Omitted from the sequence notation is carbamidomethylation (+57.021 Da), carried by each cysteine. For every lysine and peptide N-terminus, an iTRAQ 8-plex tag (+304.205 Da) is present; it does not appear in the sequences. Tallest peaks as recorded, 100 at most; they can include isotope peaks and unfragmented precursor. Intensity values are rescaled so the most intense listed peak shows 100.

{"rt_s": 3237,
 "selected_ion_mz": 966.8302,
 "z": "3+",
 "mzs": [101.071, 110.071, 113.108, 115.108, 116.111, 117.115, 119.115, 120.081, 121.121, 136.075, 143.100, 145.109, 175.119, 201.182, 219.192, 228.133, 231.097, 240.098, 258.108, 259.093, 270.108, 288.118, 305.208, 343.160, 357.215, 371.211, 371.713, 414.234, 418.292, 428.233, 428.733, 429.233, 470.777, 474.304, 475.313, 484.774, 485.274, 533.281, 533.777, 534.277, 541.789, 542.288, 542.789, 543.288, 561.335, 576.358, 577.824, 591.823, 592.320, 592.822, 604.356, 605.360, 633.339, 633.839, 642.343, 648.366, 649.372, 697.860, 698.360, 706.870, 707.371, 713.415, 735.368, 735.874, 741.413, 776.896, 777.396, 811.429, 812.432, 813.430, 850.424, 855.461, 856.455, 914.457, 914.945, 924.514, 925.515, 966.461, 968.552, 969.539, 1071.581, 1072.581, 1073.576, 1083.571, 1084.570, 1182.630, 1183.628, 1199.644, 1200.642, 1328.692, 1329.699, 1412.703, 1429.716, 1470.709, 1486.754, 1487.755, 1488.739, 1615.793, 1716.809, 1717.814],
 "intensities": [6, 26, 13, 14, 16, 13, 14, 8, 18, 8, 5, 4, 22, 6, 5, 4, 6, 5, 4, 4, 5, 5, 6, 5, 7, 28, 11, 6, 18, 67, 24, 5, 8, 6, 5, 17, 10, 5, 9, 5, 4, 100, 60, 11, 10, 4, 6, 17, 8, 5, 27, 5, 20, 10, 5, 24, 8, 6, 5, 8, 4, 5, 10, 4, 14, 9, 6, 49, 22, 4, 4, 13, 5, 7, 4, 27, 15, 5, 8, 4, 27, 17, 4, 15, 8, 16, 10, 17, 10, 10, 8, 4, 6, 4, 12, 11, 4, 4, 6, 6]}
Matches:
1) LGEHNIDVTEGTEQFIYSSSVIR (confidence 0.99)
Precursor error: -0.9 ppm; Matched intensity: 92%; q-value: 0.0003; Source protein: trypsin (A0A219KP13); Neutral mass: 2897.469 Da
Assigned peaks:
- 542.288: b7^2+
- 428.233: b5^2+
- 542.789: b7^2+ M+1
- 811.429: y7
- 371.211: b4^2+
- 1071.581: y9
- 604.356: b3
- 924.514: y8
- 110.071: immonium H
- 428.733: b5^2+ M+1
- 648.366: y6
- 175.119: y1
- 812.432: y7 M+1
- 633.339: b9-H2O^2+
- 418.292: b1
- 121.121: tag reporter
- 484.774: b6^2+
- 1199.644: y10
- 1072.581: y9 M+1
- 591.823: b8^2+
- 1182.630: b8
- 116.111: tag reporter
- 1083.571: b7
- 925.515: y8 M+1
- 741.413: b4
- 119.115: tag reporter
- 115.108: tag reporter
- 113.108: tag reporter
- 117.115: tag reporter
- 855.461: b5
- 1486.754: y13
- 543.288: b7^2+ M+2
- 1487.755: y13 M+1
- 371.713: b4^2+ M+1
- 1328.692: y11
- 1200.642: y10 M+1
- 1183.628: b8 M+1
- 485.274: b6^2+ M+1
- 633.839: b9-H2O^2+ M+1
- 735.368: b11^2+
- 561.335: y5
- 776.896: b12-H2O^2+
- 533.777: b7-NH3^2+
- 968.552: b6
- 1329.699: y11 M+1
- 136.075: immonium Y
- 1084.570: b7 M+1
- 592.320: b8^2+ M+1
- 706.870: b10^2+
- 649.372: y6 M+1
- 914.457: b14^2+
- 231.097: int TE
- 474.304: y4
- 1717.814: y15 M+1
- 777.396: b12-H2O^2+ M+1
- 1429.716: y12
- 697.860: b10-H2O^2+
- 1716.809: y15
- 101.071: immonium Q
- 698.360: b10-H2O^2+ M+1
- 475.313: b2
- 534.277: b7-NH3^2+ M+1
- 429.233: int IDVT
- 288.118: int TEG
- 605.360: b3 M+1
- 240.098: int EQ-H2O
- 592.822: b8^2+ M+2
- 642.343: b9^2+
- 343.160: int NID
- 270.108: int TEG-H2O
- 533.281: b7-H2O^2+
- 1615.793: y14
- 1073.576: y9 M+2
- 258.108: int EQ
- 850.424: b13^2+
- 707.371: b10^2+ M+1
- 228.133: int NI
- 813.430: y7 M+2
- 1412.703: y12-NH3
- 735.874: b11^2+ M+1
- 576.358: a3

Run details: Proteins were proteolysed with trypsin. The data come from Q Exactive.